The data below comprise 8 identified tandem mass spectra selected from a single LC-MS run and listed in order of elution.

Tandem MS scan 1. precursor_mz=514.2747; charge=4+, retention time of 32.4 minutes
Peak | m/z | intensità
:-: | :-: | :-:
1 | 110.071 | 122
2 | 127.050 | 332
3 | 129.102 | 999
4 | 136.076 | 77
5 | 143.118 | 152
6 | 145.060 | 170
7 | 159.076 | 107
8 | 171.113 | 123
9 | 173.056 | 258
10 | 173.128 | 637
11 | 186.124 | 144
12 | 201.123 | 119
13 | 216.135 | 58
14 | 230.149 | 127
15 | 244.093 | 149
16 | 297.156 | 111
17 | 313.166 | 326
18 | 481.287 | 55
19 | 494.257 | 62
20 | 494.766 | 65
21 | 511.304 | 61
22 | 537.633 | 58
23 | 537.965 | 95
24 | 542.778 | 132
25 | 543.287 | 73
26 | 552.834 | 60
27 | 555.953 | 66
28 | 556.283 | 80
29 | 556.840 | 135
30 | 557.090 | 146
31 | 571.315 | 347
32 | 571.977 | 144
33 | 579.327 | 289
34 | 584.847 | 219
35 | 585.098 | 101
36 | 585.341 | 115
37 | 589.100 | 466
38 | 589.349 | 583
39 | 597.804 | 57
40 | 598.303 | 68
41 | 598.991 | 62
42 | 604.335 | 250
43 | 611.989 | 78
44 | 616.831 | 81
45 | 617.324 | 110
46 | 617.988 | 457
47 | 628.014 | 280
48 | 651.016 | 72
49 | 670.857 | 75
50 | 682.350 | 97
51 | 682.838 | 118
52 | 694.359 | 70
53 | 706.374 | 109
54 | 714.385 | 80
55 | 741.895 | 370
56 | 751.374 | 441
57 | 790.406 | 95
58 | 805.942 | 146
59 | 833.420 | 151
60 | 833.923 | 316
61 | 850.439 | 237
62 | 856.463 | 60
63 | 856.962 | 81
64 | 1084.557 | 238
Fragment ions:
| m/z | ion |
|---|---|
| 579.327 | y4 |
| 694.359 | y5 +D |
| 751.374 | y6 +G |
| 850.439 | y7 +V |
| 494.257 | y8²⁺ +H |
| 1084.557 | y9 +P |
| 542.778 | y9²⁺ |
| 670.857 | y11²⁺ +KQ |
| 706.374 | y12²⁺ +A |
| 741.895 | y13²⁺ +A |
| 805.942 | y14²⁺ +K |
| 537.633 | y14³⁺ |
| 856.463 | y15²⁺ +T |
| 571.315 | y15³⁺ |
| 604.335 | y16³⁺ +V |
| 628.014 | y17³⁺ +A |
| 173.056 | b2 +GD |
| 244.093 | b3 +A |
| 714.385 | b8 |
| 833.420 | y7-NH3 |
| 597.804 | y10-H2O²⁺ |
| 598.303 | y10-NH3²⁺ |
| 313.166 | b7-H2O²⁺ |
| 145.060 | a2 |
| 143.118 | internal AV-CO |
| 171.113 | internal AV |
| 173.128 | internal VT-CO |
| 201.123 | internal VT |
| 230.149 | internal TK |
| 110.071 | imm. H |
| 136.076 | imm. Y |
| 537.965 | y14³⁺ isotope |
| 856.962 | y15²⁺ isotope |
Peptide: GDAVTKAAKQPHVGDYRQL - near certain
Calculated mass: 2053.0705 Da | Share of listed intensity explained: 52% | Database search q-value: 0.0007

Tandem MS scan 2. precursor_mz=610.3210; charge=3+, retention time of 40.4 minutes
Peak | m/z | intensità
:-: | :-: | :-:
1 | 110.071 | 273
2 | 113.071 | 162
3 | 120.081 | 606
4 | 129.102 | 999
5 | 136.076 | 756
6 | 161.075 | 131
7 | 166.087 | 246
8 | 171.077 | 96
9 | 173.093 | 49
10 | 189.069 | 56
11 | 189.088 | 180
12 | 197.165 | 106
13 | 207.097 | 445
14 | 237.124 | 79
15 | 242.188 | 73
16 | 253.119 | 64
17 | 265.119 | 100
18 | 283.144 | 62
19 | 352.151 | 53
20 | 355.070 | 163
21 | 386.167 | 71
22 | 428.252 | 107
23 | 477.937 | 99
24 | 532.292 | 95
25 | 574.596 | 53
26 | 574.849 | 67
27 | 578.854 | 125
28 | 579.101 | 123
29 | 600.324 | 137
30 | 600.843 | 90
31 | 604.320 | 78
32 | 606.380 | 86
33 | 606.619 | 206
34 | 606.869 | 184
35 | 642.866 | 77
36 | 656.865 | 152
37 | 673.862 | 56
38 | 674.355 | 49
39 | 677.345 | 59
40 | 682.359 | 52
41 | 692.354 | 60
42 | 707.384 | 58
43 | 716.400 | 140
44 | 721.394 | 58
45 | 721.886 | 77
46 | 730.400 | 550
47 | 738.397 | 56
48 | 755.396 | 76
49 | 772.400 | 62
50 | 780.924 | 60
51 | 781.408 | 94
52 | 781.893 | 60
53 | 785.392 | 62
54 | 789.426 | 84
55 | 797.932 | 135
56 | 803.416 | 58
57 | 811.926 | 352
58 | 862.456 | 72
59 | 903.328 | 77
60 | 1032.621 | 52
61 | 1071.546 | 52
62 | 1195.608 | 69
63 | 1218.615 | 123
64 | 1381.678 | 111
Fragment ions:
| m/z | ion |
|---|---|
| 207.097 | y2 +TS |
| 242.188 | b2 +KI |
| 428.252 | b4 +AD |
| 600.324 | b11²⁺ |
| 656.865 | b12²⁺ +I |
| 730.400 | b13²⁺ +F |
| 811.926 | b14²⁺ +Y |
| 862.456 | b15²⁺ +T |
| 189.088 | y2-H2O |
| 352.151 | y3-H2O |
| 692.354 | y12-H2O²⁺ |
| 721.394 | b13-H2O²⁺ |
| 721.886 | b13-NH3²⁺ |
| 803.416 | b14-NH3²⁺ |
| 604.320 | prec-H2O³⁺ |
| 237.124 | internal YT-CO |
| 265.119 | internal YT |
| 120.081 | imm. F |
| 136.076 | imm. Y |
Peptide: KIADGSVKREDIFYTS - very likely
Calculated mass: 1827.9367 Da | Share of listed intensity explained: 43% | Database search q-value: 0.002

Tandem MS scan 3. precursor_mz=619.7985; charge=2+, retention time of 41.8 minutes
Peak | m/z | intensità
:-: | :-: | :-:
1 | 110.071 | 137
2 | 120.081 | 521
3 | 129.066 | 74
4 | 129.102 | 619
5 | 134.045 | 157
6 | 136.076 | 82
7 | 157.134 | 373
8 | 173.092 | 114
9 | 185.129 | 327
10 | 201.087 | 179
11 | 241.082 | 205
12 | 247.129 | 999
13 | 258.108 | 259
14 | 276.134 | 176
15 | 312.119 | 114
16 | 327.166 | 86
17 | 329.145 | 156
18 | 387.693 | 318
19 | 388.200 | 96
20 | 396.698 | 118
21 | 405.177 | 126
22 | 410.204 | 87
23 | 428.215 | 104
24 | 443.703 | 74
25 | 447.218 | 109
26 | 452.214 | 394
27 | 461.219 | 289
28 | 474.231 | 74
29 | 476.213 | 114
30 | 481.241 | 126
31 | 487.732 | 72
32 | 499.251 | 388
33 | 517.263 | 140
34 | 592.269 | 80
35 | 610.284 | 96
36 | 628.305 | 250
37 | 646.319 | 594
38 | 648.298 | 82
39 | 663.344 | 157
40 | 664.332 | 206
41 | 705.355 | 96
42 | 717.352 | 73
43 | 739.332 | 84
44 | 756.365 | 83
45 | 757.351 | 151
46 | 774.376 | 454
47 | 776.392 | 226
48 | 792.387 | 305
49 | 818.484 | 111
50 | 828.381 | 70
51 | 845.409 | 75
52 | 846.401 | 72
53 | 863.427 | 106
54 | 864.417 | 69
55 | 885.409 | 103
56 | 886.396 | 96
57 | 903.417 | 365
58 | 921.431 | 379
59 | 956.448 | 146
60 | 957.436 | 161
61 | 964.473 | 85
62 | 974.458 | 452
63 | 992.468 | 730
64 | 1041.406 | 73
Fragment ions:
| m/z | ion |
|---|---|
| 134.045 | y1 +D |
| 247.129 | y2 +L |
| 517.263 | b5 |
| 664.332 | b6 +F |
| 792.387 | b7 +Q |
| 396.698 | b7²⁺ |
| 921.431 | b8 +E |
| 461.219 | b8²⁺ |
| 992.468 | b9 +A |
| 327.166 | b3-H2O |
| 428.215 | b4-H2O |
| 499.251 | b5-H2O |
| 646.319 | b6-H2O |
| 774.376 | b7-H2O |
| 387.693 | b7-H2O²⁺ |
| 903.417 | b8-H2O |
| 452.214 | b8-H2O²⁺ |
| 974.458 | b9-H2O |
| 487.732 | b9-H2O²⁺ |
| 964.473 | a9 |
| 157.134 | internal AL-CO |
| 173.092 | internal TA |
| 185.129 | internal AL |
| 201.087 | internal EA |
| 258.108 | internal QE |
| 276.134 | internal FQ |
| 329.145 | internal QEA |
| 405.177 | internal FQE |
| 476.213 | internal AFQE |
| 120.081 | imm. F |
Peptide: ESKTAFQEALD - near certain
Calculated mass: 1237.5826 Da | Share of listed intensity explained: 68% | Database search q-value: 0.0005

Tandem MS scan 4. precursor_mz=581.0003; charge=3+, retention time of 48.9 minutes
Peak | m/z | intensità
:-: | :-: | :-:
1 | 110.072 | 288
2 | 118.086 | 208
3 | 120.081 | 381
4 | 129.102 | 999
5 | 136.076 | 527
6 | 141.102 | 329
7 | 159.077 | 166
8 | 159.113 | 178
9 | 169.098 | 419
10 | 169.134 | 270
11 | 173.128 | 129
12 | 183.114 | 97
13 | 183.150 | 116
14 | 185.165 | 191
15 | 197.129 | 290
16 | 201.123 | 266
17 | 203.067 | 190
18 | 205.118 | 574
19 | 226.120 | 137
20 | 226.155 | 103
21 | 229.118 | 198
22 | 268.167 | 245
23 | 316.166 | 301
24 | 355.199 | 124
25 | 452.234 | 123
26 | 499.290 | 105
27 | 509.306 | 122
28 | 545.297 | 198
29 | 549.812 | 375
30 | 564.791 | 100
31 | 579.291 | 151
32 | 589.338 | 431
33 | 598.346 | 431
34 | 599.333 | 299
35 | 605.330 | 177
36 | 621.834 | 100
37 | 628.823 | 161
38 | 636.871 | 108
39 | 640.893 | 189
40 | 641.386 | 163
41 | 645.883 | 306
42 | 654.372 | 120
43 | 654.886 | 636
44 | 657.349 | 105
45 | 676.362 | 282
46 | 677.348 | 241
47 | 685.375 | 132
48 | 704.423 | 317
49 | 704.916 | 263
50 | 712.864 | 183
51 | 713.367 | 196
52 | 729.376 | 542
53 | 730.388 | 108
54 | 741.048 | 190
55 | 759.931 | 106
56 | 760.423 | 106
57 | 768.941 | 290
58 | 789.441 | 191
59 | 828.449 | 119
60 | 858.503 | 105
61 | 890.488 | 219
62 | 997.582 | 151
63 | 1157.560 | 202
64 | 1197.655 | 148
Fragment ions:
| m/z | ion |
|---|---|
| 205.118 | y2 +VS |
| 997.582 | b9 |
| 499.290 | b9²⁺ |
| 598.346 | b11²⁺ +PT |
| 654.886 | b12²⁺ +L |
| 704.423 | b13²⁺ +V |
| 768.941 | b14²⁺ +E |
| 589.338 | b11-H2O²⁺ |
| 645.883 | b12-H2O²⁺ |
| 759.931 | b14-H2O²⁺ |
| 760.423 | b14-NH3²⁺ |
Peptide: TRKVPQVSTPTLVEVS - very likely
Calculated mass: 1739.9781 Da | Share of listed intensity explained: 23% | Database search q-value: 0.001

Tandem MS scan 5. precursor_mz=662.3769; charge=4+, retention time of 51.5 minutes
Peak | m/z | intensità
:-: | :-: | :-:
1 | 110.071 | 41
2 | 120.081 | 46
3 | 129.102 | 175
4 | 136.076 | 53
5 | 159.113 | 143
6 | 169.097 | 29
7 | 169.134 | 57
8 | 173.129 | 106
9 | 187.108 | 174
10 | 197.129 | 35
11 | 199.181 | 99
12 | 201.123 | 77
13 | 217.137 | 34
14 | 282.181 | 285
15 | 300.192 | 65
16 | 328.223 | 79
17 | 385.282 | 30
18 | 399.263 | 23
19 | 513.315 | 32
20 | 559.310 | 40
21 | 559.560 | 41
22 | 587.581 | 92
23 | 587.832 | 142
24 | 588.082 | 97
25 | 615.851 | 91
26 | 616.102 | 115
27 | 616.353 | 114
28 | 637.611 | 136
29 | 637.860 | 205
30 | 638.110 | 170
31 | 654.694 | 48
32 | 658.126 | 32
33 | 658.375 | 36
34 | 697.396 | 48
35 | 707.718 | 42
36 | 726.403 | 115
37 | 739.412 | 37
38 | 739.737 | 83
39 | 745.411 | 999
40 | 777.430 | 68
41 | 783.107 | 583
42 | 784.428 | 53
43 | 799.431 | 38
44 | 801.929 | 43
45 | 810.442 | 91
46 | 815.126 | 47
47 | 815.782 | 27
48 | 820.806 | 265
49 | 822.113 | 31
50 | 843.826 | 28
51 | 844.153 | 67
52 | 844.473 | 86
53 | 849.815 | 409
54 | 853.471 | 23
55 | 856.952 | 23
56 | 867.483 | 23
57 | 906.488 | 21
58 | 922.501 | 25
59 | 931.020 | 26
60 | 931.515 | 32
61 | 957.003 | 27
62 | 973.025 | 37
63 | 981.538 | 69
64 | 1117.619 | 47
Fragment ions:
| m/z | ion |
|---|---|
| 810.442 | y14²⁺ |
| 931.020 | y16²⁺ +QI |
| 981.538 | y17²⁺ +T |
| 654.694 | y17³⁺ |
| 697.396 | y18³⁺ +K |
| 726.403 | y19³⁺ +S |
| 1117.619 | y20²⁺ +G |
| 745.411 | y20³⁺ |
| 783.107 | y21³⁺ +I |
| 587.581 | y21⁴⁺ |
| 820.806 | y22³⁺ +L |
| 615.851 | y22⁴⁺ |
| 849.815 | y23³⁺ +S |
| 637.611 | y23⁴⁺ |
| 187.108 | b2 +VS |
| 300.192 | b3 +L |
| 801.929 | y14-NH3²⁺ |
| 922.501 | y16-NH3²⁺ |
| 973.025 | y17-NH3²⁺ |
| 169.097 | b2-H2O |
| 282.181 | b3-H2O |
| 159.113 | a2 |
| 658.126 | prec-NH3⁴⁺ |
| 173.129 | internal SL-CO |
| 201.123 | internal SL |
| 136.076 | imm. Y |
| 587.832 | y21⁴⁺ isotope |
| 588.082 | y21⁴⁺ 2nd isotope |
| 616.102 | y22⁴⁺ isotope |
| 616.353 | y22⁴⁺ 2nd isotope |
| 637.860 | y23⁴⁺ isotope |
| 638.110 | y23⁴⁺ 2nd isotope |
| 658.375 | prec-NH3⁴⁺ isotope |
| 931.515 | y16²⁺ isotope |
Peptide: VSLIGSKTQIPTQRYGRRPYGVGL - very likely
Calculated mass: 2645.4766 Da | Share of listed intensity explained: 77% | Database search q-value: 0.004

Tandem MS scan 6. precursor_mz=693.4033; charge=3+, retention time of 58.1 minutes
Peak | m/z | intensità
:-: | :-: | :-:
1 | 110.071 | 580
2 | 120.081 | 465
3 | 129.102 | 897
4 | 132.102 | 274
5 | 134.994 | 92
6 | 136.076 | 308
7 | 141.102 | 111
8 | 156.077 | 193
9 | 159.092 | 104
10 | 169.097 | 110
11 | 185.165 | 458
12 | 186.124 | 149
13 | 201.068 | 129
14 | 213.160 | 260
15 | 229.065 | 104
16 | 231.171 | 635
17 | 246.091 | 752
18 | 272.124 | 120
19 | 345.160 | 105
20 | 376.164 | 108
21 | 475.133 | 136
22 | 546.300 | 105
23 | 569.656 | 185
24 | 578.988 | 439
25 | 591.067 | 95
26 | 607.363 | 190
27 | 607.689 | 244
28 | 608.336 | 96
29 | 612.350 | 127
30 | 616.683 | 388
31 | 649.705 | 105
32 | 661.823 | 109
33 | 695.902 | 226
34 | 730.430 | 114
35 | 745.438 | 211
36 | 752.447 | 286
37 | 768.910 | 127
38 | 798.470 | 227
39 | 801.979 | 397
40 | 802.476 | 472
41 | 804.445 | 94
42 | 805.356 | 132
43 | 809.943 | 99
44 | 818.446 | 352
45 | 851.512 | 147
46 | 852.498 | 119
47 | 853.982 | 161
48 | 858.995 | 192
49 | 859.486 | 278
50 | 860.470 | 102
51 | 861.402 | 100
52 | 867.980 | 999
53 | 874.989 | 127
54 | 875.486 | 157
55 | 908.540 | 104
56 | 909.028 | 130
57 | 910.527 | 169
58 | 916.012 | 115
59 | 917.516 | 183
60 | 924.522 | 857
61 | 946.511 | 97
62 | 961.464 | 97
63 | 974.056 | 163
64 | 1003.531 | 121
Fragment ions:
| m/z | ion |
|---|---|
| 132.102 | y1 +L |
| 231.171 | y2 +V |
| 246.091 | b2 +MN |
| 345.160 | b3 +V |
| 768.910 | b14²⁺ |
| 818.446 | b15²⁺ +V |
| 867.980 | b16²⁺ +V |
| 924.522 | b17²⁺ +I |
| 974.056 | b18²⁺ +V |
| 213.160 | y2-H2O |
| 908.540 | y17-NH3²⁺ |
| 229.065 | b2-NH3 |
| 916.012 | b17-NH3²⁺ |
| 272.124 | internal GDV |
| 120.081 | imm. F |
Peptide: MNVGKARGFFKKGDVVIVL - very likely
Calculated mass: 2077.1870 Da | Share of listed intensity explained: 35% | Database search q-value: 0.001

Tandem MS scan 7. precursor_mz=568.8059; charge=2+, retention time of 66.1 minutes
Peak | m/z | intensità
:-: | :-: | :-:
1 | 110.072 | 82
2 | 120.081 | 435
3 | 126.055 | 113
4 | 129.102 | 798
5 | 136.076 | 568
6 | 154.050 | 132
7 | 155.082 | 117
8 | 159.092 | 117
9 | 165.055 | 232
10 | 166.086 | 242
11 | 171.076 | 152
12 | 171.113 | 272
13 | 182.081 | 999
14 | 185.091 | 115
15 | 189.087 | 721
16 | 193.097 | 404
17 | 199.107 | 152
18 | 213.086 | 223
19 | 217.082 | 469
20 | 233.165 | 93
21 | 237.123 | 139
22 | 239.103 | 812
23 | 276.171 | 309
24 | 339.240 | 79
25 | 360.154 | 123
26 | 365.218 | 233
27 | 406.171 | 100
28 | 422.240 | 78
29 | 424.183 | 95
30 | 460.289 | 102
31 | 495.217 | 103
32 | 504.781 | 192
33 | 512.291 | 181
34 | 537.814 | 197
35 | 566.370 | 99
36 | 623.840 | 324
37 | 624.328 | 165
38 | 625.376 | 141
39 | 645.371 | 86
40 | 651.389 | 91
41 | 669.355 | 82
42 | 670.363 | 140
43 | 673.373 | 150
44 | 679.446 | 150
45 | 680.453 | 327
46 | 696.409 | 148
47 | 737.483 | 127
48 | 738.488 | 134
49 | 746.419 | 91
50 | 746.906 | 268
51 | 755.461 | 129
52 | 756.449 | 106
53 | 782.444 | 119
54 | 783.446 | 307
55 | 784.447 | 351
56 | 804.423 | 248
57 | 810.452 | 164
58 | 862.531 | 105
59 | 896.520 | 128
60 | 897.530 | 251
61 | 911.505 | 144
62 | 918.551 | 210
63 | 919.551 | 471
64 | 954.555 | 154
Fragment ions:
| m/z | ion |
|---|---|
| 166.086 | y1 +F |
| 237.123 | y2 +A |
| 365.218 | y3 +K |
| 512.291 | y4 +F |
| 625.376 | y5 +I |
| 696.409 | y6 +A |
| 810.452 | y7 +N |
| 911.505 | y8 +T |
| 504.781 | y9²⁺ +P |
| 424.183 | b5-NH3 |
| 495.217 | b6-NH3 |
| 120.081 | imm. F |
Peptide: AGPTNAIFKAF - near certain
Calculated mass: 1135.6026 Da | Share of listed intensity explained: 15% | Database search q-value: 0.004

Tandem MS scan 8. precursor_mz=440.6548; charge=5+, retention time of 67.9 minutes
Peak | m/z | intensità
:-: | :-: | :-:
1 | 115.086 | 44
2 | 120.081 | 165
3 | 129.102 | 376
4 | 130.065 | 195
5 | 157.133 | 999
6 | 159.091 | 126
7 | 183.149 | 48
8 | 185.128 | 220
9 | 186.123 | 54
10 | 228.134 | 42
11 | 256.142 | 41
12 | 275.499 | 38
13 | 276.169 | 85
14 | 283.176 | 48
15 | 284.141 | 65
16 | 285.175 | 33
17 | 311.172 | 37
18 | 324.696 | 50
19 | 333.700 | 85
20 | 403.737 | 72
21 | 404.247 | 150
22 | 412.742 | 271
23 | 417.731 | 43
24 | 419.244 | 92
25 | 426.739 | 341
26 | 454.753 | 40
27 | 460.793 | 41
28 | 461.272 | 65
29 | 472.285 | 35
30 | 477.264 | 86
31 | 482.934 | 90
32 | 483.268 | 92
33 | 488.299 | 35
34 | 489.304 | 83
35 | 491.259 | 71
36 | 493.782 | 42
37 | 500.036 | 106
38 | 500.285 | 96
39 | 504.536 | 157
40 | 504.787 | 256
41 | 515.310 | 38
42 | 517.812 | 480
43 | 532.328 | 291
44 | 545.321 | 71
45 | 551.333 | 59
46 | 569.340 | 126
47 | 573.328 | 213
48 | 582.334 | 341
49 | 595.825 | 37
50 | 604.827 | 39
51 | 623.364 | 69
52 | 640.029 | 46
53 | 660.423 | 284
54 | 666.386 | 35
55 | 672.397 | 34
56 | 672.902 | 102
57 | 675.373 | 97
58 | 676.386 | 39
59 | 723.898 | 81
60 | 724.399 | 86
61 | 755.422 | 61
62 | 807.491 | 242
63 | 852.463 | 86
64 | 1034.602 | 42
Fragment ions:
| m/z | ion |
|---|---|
| 419.244 | y3 +RML |
| 532.328 | y4 +L |
| 660.423 | y5 +K |
| 807.491 | y6 +F |
| 404.247 | y6²⁺ |
| 460.793 | y7²⁺ +L |
| 489.304 | y8²⁺ +G |
| 517.812 | y9²⁺ +G |
| 582.334 | y10²⁺ +E |
| 675.373 | y11²⁺ +W |
| 723.898 | y12²⁺ +P |
| 482.934 | y12³⁺ |
| 640.029 | y17³⁺ |
| 185.128 | b2 +AI |
| 573.328 | y10-H2O²⁺ |
| 157.133 | a2 |
| 186.123 | internal GK |
| 228.134 | internal GGL |
| 256.142 | internal PW-CO |
| 276.169 | internal FK |
| 283.176 | internal PGK |
| 284.141 | internal PW |
| 569.340 | internal PGKKGT |
| 120.081 | imm. F |
| 159.091 | imm. W |
| 483.268 | y12³⁺ isotope |
| 724.399 | y12²⁺ isotope |
Peptide: AIPGKKGTPWEGGLFKLRML - near certain
Calculated mass: 2198.2398 Da | Share of listed intensity explained: 58% | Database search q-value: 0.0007

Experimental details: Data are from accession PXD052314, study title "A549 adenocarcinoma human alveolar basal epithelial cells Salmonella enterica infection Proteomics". The study's record names Escherichia coli and Homo sapiens. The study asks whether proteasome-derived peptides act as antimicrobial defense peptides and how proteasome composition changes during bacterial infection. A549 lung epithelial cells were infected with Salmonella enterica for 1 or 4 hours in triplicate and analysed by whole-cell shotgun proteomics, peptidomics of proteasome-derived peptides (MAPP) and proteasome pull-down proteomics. Conditions of this sample: strain: A549; material: cells. Data were acquired on peptides that had not been treated with a protease. Acquisition details: instrument Orbitrap Exploris 480, fragmentation HCD.